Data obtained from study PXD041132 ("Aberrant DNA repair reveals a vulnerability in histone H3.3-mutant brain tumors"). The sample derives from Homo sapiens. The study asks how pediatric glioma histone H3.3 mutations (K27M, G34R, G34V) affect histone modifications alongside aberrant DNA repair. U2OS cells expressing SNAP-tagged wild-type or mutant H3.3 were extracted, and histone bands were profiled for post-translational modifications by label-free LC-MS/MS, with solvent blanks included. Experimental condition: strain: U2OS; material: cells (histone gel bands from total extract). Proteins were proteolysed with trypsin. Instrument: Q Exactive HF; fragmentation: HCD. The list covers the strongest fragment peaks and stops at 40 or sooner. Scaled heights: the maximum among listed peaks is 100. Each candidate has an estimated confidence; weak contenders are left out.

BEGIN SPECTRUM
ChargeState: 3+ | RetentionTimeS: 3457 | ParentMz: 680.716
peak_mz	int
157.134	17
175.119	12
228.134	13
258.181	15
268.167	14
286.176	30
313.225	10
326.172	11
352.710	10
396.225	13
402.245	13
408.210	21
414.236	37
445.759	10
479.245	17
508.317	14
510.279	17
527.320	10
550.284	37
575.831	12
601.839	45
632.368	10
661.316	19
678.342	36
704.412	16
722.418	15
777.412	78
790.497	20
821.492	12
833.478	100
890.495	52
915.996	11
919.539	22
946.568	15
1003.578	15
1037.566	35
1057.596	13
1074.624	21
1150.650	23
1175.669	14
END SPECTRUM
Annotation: 408.210: y4; 479.245: y5 +A; 550.284: y6 +A; 678.342: y7 +Q; 777.412: y8 +V; 890.495: y9 +I; 1003.578: y10 +L; 313.225: b2 +K[Propionyl]K; 722.418: b7; 821.492: b8 +V; 1037.566: b10 +SE; 1150.650: b11 +L; 575.831: b11++; 632.368: b12++ +I; 661.316: y7-NH3; 704.412: b7-H2O; 352.710: b7-H2O++; 402.245: b8-H2O++; 510.279: b10-H2O++; 157.134: a1; 228.134: int VQ
Match: K[Propionyl]KPAGPSVSELIVQAASSSK - tentative, 45% or KK[Propionyl]PAGPSVSELIVQAASSSK - tentative, 40% or another sequence or form - doubtful, 15%
Positional isomers that this scan does not fully resolve.